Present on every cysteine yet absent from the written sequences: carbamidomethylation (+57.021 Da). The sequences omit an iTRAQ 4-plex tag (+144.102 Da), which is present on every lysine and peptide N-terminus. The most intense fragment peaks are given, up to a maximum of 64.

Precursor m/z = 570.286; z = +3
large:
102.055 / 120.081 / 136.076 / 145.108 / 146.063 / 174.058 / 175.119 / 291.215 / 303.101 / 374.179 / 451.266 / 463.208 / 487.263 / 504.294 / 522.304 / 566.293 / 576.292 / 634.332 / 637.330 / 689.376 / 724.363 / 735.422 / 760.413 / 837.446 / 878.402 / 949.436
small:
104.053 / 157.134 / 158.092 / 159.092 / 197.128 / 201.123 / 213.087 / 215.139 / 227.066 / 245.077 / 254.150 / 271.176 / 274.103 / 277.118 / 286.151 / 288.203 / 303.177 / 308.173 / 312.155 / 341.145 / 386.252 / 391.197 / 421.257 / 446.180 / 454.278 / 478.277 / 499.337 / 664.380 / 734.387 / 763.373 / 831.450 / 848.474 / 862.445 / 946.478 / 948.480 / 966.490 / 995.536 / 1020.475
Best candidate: NDIFEDAAILCQR [0.99]
Molecular formula: C70[13C]3H117N20[15N]O24S
Calculated monoisotopic mass: 1707.8372 Da
Intensity explained: 42%
Cleavages seen: 11 of 12
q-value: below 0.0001
Protein: Exocyst complex component 5 (Exoc5, Q3TPX4)
Location: 244-256
Species: Mus musculus
Order not shown by the fragments: N1-D2
Fragment assignments:
m/z 102.06: immonium E
m/z 120.08: immonium F
m/z 145.11: tag ion
m/z 158.09: y1-NH3
m/z 175.12: y1
m/z 286.15: y2-NH3
m/z 303.18: y2
m/z 374.18: b2
m/z 446.18: y3-NH3
m/z 463.21: y3
m/z 487.26: b3
m/z 576.29: y4
m/z 634.33: b4
m/z 689.38: y5
m/z 760.41: y6
m/z 763.37: b5
m/z 831.45: y7
m/z 878.40: b6
m/z 946.48: y8
m/z 949.44: b7
m/z 1020.48: b8

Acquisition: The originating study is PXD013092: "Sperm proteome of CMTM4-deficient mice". The biological material was derived from Mus musculus. Sample conditions: material: sperm; itraq mix: Cmtm4 knockout and wild type. Digest: trypsin. Acquired on Q Exactive.